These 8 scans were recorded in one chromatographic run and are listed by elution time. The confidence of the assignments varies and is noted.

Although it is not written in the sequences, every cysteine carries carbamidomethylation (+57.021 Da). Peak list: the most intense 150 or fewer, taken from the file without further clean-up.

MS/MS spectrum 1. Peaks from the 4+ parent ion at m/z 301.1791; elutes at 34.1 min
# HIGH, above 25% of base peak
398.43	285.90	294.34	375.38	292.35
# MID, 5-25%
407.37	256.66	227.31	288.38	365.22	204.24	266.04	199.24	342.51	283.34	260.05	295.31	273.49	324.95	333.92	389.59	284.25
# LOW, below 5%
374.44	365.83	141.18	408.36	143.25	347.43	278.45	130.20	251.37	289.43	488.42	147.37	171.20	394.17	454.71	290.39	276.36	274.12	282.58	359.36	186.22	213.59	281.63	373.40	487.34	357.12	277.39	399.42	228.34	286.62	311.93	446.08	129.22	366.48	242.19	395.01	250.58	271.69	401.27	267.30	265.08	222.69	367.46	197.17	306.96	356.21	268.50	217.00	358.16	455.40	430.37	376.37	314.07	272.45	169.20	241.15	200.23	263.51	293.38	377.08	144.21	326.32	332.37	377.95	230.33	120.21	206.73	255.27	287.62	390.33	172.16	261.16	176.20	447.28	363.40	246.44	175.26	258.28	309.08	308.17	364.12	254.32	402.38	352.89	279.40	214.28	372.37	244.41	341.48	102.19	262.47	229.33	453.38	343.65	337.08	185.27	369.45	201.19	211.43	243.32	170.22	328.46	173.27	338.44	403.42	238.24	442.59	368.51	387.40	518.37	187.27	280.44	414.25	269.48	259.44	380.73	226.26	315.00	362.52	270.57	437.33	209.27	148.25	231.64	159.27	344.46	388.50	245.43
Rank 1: unassigned

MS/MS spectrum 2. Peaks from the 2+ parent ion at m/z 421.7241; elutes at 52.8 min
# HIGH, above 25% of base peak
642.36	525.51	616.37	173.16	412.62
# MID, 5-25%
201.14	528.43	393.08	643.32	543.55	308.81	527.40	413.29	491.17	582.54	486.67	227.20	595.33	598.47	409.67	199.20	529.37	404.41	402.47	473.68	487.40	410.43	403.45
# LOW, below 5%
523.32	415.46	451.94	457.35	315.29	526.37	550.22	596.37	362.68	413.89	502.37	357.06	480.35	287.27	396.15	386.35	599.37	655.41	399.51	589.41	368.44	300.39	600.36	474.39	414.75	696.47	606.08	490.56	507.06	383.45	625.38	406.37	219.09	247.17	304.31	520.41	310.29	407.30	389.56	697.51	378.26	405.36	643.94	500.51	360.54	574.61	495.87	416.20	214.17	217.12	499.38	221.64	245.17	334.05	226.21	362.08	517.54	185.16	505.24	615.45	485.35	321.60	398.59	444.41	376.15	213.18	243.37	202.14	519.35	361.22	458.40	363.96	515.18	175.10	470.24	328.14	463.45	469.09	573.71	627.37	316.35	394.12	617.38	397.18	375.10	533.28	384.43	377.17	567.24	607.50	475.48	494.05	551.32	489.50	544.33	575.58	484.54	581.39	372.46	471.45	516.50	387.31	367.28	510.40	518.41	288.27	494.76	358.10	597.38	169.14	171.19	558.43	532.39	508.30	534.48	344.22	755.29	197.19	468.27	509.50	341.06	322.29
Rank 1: no reliable match

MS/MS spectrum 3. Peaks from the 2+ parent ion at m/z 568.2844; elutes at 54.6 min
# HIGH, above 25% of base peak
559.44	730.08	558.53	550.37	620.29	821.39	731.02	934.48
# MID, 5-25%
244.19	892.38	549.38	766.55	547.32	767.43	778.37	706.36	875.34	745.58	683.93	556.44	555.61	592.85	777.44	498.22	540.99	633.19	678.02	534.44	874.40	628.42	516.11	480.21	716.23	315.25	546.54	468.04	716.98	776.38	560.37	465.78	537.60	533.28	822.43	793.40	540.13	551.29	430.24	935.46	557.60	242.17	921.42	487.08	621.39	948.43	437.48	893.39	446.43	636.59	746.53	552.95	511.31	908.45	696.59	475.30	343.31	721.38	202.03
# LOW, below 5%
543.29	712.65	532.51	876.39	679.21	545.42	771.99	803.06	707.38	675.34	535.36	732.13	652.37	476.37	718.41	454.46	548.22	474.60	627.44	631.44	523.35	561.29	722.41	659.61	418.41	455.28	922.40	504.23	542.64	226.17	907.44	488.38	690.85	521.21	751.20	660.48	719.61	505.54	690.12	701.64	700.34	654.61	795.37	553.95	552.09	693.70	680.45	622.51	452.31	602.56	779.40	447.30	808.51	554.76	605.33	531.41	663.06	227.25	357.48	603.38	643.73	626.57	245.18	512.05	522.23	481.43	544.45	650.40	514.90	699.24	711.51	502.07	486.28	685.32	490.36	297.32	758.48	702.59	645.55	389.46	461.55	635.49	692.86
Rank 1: NSLDYEAVPK (95%)
PTMs: none | Calculated monoisotopic mass: 1134.5557 Da | Precursor error: -1.3 ppm
Peaks accounted for:
  202.03 b2
  244.19 y2
  315.25 b3
  343.31 y3
  430.24 b4
  543.29 y5
  559.44 prec-H2O++
  706.36 y6
  707.38 y6 isotope
  776.38 b7-NH3
  793.40 b7
  821.39 y7
  822.43 y7 isotope
  874.40 b8-H2O
  875.34 b8-NH3
  876.39 b8-NH3 isotope
  892.38 b8
  893.39 b8 isotope
  934.48 y8
  935.46 y8 isotope

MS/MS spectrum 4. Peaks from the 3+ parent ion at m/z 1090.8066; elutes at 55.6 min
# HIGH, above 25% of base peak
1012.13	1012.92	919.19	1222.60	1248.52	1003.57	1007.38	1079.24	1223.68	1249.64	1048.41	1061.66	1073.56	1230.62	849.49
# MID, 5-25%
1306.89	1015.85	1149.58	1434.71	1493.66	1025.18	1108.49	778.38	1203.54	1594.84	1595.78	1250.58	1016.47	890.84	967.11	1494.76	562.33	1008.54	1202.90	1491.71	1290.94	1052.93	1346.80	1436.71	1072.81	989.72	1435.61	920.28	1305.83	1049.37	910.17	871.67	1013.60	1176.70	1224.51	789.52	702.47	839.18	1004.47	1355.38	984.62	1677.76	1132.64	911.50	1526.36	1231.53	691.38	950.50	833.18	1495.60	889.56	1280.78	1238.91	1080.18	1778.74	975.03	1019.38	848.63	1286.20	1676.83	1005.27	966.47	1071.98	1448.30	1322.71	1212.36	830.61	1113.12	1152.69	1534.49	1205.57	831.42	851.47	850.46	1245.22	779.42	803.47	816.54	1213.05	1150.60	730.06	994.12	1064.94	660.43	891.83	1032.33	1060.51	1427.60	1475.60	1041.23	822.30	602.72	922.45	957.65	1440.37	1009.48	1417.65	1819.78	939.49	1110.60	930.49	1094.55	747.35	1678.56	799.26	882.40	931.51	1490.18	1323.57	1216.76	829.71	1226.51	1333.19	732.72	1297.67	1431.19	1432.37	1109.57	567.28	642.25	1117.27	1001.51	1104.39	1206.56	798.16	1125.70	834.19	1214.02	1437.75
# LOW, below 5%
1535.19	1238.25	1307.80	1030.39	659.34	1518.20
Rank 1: no peptide assigned

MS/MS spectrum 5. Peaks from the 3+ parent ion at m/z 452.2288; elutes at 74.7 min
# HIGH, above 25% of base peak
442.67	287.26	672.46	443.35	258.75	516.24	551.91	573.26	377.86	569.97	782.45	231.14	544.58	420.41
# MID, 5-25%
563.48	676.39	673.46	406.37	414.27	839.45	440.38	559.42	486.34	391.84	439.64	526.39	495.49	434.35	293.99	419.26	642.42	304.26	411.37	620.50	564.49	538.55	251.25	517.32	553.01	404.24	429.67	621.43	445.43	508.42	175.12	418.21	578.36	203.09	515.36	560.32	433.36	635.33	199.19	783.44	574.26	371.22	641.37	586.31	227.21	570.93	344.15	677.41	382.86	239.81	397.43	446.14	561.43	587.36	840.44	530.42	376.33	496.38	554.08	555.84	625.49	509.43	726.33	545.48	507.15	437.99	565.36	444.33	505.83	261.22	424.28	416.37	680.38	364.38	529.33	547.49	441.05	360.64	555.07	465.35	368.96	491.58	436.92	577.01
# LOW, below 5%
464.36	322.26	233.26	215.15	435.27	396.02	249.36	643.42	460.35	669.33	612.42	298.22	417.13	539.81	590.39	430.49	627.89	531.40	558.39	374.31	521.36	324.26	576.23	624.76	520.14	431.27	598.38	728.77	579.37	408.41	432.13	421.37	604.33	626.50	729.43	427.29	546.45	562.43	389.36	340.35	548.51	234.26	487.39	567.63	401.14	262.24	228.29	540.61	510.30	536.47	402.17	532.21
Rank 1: none found

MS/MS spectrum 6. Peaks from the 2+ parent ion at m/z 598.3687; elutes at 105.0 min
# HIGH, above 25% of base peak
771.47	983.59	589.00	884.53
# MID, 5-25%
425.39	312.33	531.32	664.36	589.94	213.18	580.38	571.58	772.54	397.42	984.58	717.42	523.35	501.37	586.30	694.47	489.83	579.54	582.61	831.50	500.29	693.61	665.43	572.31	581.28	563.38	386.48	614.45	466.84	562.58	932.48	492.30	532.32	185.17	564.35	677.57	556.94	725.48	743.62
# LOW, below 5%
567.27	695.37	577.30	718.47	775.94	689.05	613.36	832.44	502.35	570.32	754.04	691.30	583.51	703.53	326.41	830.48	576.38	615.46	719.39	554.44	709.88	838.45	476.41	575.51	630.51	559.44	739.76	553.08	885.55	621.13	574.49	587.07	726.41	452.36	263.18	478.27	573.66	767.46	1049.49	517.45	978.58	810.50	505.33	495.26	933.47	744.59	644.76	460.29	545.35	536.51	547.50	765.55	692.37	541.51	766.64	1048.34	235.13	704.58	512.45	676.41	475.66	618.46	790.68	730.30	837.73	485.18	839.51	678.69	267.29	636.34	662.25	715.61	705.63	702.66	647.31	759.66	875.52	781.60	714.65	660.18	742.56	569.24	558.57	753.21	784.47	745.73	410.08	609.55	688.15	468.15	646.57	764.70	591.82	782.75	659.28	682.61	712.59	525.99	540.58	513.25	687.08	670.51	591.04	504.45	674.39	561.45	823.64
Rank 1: unidentified

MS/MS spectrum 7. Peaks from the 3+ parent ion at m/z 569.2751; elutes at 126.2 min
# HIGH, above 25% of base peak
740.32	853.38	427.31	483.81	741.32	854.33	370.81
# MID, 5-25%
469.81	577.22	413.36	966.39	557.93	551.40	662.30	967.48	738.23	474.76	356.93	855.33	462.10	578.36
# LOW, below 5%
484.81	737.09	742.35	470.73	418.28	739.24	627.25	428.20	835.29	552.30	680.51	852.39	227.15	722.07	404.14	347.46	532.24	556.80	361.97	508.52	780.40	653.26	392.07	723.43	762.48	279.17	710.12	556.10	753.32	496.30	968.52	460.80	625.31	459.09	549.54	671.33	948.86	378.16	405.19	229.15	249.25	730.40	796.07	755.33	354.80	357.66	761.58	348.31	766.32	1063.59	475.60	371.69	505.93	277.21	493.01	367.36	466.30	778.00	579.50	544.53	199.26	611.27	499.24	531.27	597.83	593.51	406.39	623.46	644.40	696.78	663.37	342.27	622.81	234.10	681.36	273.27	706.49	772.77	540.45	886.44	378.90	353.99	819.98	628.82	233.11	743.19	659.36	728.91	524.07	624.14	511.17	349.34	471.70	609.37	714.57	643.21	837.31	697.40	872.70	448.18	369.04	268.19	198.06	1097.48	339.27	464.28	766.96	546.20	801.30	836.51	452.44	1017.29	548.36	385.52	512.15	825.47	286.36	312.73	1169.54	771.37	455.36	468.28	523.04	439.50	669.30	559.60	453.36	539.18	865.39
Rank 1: none found

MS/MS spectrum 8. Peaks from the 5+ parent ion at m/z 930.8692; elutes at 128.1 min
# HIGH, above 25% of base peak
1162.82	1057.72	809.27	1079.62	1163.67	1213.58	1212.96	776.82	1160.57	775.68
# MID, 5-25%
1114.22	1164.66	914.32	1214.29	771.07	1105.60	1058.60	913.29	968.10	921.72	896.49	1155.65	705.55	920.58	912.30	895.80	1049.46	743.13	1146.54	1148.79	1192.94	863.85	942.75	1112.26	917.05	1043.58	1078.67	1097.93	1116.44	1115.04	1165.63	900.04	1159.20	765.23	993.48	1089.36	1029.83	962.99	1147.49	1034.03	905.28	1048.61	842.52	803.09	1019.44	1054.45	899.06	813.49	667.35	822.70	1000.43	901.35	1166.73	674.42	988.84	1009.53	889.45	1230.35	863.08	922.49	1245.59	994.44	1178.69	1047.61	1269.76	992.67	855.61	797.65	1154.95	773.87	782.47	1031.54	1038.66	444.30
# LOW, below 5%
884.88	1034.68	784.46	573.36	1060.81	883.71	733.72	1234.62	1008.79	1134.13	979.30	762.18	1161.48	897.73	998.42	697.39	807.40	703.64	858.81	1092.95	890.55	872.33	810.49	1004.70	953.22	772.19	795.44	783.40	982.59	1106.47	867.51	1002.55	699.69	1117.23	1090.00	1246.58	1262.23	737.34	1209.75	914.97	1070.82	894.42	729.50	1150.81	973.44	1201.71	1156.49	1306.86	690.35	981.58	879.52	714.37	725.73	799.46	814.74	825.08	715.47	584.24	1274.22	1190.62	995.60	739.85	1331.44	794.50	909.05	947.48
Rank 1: no confident match

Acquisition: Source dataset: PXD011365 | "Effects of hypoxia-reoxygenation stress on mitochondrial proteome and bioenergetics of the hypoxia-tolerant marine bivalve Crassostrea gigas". The origin of the sample is Magallana gigas. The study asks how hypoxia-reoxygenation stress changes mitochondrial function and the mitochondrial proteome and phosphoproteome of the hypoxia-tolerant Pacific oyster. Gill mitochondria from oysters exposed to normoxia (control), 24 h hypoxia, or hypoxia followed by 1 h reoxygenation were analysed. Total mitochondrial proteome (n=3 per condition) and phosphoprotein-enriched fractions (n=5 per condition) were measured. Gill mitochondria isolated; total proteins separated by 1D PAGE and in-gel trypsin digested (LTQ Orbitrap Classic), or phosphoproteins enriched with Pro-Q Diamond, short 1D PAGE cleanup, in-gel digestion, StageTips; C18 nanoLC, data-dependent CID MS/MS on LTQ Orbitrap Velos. Sample details: material: gill mitochondria; extract: phosphoprotein-enriched mitochondrial proteins. Peptides were generated by digestion with trypsin. Fragmentation was carried out by CID. MS2 resolution: low (0.5 m/z tolerance).